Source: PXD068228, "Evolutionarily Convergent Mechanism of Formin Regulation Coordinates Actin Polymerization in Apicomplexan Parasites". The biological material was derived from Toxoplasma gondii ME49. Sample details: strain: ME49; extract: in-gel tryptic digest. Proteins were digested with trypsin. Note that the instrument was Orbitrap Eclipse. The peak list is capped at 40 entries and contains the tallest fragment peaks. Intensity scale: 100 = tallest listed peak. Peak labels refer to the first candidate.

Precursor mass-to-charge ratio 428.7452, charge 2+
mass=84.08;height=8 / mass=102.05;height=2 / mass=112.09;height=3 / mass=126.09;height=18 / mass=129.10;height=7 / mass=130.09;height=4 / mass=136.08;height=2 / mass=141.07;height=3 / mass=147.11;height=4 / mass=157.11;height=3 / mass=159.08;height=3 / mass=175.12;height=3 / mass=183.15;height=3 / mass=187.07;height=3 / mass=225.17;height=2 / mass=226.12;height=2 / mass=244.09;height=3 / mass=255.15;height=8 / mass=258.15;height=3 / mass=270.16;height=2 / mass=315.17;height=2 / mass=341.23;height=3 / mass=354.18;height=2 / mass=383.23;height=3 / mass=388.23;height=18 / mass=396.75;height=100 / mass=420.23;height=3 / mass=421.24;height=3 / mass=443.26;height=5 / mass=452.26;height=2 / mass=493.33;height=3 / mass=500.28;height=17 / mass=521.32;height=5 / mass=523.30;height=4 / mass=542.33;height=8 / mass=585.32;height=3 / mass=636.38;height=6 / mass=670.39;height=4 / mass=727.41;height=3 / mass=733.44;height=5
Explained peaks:
| m/z | ion |
|---|---|
| 396.75 | precursor-64^2 |
| 255.15 | y2-17 |
| 636.38 | y6-64 |
| 521.32 | b5-64 |
| 523.30 | y5-64 |
| 175.12 | y1 |
| 420.23 | precursor-17^2 |
| 341.23 | b3 |
| 585.32 | b5 |
| 157.11 | y1-18 |
| 112.09 | imm R-17 |
| 452.26 | y4-64 |
Rank 1: RLAPM(+15.99)PR
Match probability: 90%
Mods: oxidation on M5 | Calculated mass: 855.4749 Da | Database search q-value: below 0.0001 | Protein match: Rhoptry metalloprotease toxolysin TLN1 (TLN1, S8G9G0) | Protein positions: 1288-1294 | Order taken from the database: R1-A3, P4-M5